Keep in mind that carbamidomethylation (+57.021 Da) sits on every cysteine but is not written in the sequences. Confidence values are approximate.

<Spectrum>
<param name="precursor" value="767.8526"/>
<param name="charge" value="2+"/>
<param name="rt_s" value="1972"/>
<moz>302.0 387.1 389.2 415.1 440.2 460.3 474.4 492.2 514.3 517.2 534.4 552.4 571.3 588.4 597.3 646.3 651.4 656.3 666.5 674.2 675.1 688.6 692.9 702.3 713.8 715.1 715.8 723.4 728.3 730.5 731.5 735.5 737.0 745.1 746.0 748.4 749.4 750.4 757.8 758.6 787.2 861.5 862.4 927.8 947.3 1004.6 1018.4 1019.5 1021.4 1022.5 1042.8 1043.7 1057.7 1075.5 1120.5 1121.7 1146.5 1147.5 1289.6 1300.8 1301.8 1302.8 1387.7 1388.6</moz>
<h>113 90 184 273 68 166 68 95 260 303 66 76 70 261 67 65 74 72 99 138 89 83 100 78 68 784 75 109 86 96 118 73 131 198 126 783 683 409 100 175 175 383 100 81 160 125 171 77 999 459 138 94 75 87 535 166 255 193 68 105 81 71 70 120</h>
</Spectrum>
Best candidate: DADIVCICAGANQK
Estimated confidence: 0.99
Other possibilities: none
Calculated mass: 1533.6916 Da; Precursor mass error: -0.6 ppm; Intensity explained: 55%; Bond coverage: 10 of 13; Protein match: L-lactate dehydrogenase (ldh, P13714); Species: Bacillus subtilis; Neutral mass: 1533.691 Da
Fragment ions:
m/z 302.0: b3
m/z 387.1: a4
m/z 389.2: y3
m/z 415.1: b4
m/z 460.3: y4
m/z 514.3: b5
m/z 517.2: y5
m/z 571.3: y6-NH3
m/z 588.4: y6
m/z 646.3: a6
m/z 656.3: b6-H2O
m/z 674.2: b6
m/z 748.4: y7
m/z 861.5: y8
m/z 862.4: y8 iso1
m/z 947.3: b8
m/z 1018.4: b9
m/z 1019.5: b9 iso1
m/z 1021.4: y9
m/z 1022.5: y9 iso1
m/z 1075.5: b10
m/z 1120.5: y10
m/z 1121.7: y10 iso1
m/z 1146.5: b11
m/z 1147.5: b11 iso1
m/z 1388.6: b13

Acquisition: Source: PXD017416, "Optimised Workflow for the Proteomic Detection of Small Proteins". The sample was obtained from Bacillus subtilis subsp. subtilis str. 168. Digestion: trypsin. The spectra were recorded with CID fragmentation. Fragment masses are of low resolution, good to about 0.5 m/z.